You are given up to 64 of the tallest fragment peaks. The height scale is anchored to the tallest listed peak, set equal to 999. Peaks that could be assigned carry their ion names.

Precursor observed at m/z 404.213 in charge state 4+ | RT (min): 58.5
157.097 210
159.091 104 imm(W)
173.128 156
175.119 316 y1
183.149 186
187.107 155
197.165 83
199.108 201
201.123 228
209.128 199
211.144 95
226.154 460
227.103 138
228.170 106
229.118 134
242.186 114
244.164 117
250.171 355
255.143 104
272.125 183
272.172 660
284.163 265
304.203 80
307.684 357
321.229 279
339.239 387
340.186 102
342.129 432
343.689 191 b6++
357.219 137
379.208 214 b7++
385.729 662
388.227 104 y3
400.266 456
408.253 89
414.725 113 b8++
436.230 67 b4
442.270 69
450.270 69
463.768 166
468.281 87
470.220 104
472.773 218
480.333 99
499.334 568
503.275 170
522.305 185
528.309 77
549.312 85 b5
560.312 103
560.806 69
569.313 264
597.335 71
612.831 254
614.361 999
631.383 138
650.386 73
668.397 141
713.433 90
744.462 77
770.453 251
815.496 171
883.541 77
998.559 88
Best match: HNALIHAAWPDNVR - high, 90%
PTMs: none | Molecular formula: C72H108N24O19 | Backbone bonds with an ion: 7 of 13 | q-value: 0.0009 | Protein: Arylformamidase (Rmet_2822, Q1LJI1) | Organism: Cupriavidus metallidurans

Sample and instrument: Biological source: Cupriavidus metallidurans CH34. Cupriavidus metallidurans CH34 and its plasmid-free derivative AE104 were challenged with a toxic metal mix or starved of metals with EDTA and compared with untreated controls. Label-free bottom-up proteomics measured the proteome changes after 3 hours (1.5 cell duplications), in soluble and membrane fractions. Recorded for this sample: medium: Tris-buffered mineral salt medium with sodium gluconate. Digestion was done with trypsin. Setup: Orbitrap Exploris 480, HCD.